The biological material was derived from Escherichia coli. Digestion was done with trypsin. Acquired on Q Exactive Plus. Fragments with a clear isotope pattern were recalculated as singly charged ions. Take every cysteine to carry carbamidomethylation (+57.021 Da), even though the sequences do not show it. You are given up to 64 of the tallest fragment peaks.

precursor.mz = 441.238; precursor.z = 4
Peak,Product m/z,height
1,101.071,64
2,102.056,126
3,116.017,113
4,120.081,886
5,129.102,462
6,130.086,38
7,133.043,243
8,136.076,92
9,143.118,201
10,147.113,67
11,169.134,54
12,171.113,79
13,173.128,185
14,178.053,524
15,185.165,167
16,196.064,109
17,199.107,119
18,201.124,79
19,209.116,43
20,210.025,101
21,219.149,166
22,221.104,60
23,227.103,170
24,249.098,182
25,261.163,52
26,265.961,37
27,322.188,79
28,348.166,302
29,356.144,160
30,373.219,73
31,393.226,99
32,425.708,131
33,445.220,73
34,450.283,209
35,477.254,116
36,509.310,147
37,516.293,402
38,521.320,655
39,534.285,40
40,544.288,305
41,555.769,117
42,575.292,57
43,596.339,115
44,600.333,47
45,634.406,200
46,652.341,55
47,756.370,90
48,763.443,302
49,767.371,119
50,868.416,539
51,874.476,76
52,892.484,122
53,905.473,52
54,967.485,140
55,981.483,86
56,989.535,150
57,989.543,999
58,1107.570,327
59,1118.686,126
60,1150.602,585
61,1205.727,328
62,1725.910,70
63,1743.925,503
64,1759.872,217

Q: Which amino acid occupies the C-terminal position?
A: Lysine, K.

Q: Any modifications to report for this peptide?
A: No, there is none to report.

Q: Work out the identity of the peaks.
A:
a1 101.071
Imm-E 102.056
Imm-F 120.081
y1-H2O 129.102
y1-NH3 130.086
Imm-C(cam) 133.043
y1 147.113
y4(2+) 261.163
internal-PEE 356.144
y6-H2O(2+) 373.219
y3 450.283
b5-NH3 509.310
y4 521.320
b10-H2O(2+) 555.769
y9(2+) 575.292
b6-NH3 596.339
y5 634.406
b7-NH3 756.370
y6 763.443
y7-H2O 874.476
y7 892.484
b9-H2O 981.483
y8 989.543

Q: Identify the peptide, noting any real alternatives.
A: QGLKVSCPEEIAFRK [99%]

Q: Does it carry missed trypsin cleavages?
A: After K4 and R14; 2 in total.

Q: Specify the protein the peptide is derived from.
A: Glucose-1-phosphate thymidylyltransferase 1 (rfbA, P37744), residues 247 to 261.

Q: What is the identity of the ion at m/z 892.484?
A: For m/z 892.484, the assignment is y7: the last 7 residues (EEIAFRK), charge 1+.

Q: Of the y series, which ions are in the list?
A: y1, y3, y4, y5, y6, y7, y8 and y9.